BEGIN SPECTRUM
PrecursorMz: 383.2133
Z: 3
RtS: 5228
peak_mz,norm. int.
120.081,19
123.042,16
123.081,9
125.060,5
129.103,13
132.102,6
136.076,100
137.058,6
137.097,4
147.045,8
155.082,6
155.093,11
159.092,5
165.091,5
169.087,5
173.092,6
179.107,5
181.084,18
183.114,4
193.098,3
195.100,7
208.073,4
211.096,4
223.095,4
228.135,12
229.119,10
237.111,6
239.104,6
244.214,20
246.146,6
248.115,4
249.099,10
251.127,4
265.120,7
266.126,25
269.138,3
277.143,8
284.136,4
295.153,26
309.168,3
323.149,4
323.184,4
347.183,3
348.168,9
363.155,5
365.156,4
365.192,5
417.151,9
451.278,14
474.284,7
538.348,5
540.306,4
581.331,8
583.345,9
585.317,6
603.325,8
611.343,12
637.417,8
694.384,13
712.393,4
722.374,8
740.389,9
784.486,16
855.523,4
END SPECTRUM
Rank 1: YEAFVRHIL (prob. 99%)
Molecular formula: C55H82N14O13 | Theoretical neutral mass: 1146.6186 Da | Precursor error: -0.4 ppm | Intensity explained: 29% | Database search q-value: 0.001 | Taxon: Homo sapiens | Neutral mass: 1146.618 Da
Annotated peaks:
  120.081 immonium F
  132.102 y1
  136.076 immonium Y
  265.120 a2
  474.284 int. AFVR
  538.348 y4
  540.306 int. FVRH
  637.417 y5
  784.486 y6
  855.523 y7

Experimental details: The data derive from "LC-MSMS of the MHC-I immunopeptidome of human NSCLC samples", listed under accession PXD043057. Sample organism: Homo sapiens. Experimental condition: material: lung tumor tissue; clinical group: non-small cell lung carcinoma; extract: MHC class I immunoprecipitation (W6/32), eluted peptides. Keep in mind that nobody digested this sample with a protease before measuring it. The spectra were recorded on orbitrap.